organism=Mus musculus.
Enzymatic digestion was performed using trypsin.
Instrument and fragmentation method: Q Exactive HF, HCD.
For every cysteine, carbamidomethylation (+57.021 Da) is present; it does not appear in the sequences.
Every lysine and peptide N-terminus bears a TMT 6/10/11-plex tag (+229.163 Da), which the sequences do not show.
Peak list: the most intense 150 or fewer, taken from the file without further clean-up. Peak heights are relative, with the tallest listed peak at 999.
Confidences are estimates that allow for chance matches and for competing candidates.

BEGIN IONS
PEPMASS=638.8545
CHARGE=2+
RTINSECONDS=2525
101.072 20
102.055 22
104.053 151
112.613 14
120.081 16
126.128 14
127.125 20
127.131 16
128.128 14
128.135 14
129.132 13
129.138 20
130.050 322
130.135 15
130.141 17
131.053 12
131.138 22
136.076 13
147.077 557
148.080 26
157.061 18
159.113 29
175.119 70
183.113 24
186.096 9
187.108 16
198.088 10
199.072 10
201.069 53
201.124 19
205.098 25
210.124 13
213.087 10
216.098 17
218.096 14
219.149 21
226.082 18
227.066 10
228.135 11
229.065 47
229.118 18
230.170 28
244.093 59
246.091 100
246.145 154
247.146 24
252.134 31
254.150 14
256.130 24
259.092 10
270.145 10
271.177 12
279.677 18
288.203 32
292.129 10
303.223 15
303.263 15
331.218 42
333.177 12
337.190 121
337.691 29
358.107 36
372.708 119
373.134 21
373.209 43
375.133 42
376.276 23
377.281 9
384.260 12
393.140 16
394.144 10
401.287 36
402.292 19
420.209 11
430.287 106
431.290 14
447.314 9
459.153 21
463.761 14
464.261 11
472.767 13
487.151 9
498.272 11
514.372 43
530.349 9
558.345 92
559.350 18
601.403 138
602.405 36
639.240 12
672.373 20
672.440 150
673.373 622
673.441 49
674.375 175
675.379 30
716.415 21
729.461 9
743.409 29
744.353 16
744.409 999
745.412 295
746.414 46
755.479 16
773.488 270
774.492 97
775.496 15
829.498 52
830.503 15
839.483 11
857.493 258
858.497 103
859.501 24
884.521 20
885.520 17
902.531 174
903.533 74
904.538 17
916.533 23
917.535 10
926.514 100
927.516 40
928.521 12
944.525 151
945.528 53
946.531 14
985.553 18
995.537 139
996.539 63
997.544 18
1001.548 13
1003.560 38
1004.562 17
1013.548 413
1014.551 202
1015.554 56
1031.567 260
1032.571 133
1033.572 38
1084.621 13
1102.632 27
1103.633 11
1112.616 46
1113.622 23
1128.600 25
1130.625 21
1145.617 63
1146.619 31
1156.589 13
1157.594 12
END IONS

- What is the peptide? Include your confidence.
  TVQDALSSVQ (prob. 99%)

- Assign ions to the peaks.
  744.41	b5
673.37	b4
147.08	y1
1013.55	b8-H2O
745.41	b5 iso1
1031.57	b8
857.49	b6
1014.55	b8-H2O iso1
674.38	b4 iso1
246.15	y2
944.53	b7
1032.57	b8 iso1
430.29	b2
858.50	b6 iso1
926.51	b7-H2O
558.35	b3
244.09	internal QD
1015.55	b8-H2O iso2
945.53	b7 iso1
829.50	a6
746.41	b5 iso2
1112.62	b9-H2O
331.22	b1
927.52	b7-H2O iso1
1003.56	a8
1033.57	b8 iso2
675.38	b4 iso2
159.11	internal SV-CO
230.17	cleaved tag
1102.63	a9
148.08	y1 iso1
183.11	internal LS-H2O
859.50	b6 iso2
247.15	y2 iso1
1113.62	b9-H2O iso1
916.53	a7
131.14	reporter ion
716.42	a5
1130.63	b9
101.07	imm Q
129.14	reporter ion
127.13	reporter ion
201.12	internal LS
229.12	y2-NH3
559.35	b3 iso1
216.10	internal QD-CO
1004.56	a8 iso1
130.14	reporter ion
187.11	internal SV
127.13	reporter ion
830.50	a6 iso1
130.14	reporter ion
303.22	a1
431.29	b2 iso1
128.13	reporter ion
946.53	b7 iso2
128.14	reporter ion
126.13	reporter ion
129.13	reporter ion
333.18	y3
928.52	b7-H2O iso2
839.48	b6-H2O
420.21	y4
228.14	y2-H2O
1103.63	a9 iso1
917.54	a7 iso1
530.35	a3

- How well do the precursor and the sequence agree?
  The m/z should be 638.8509 in theory, so the error is +5.6 ppm.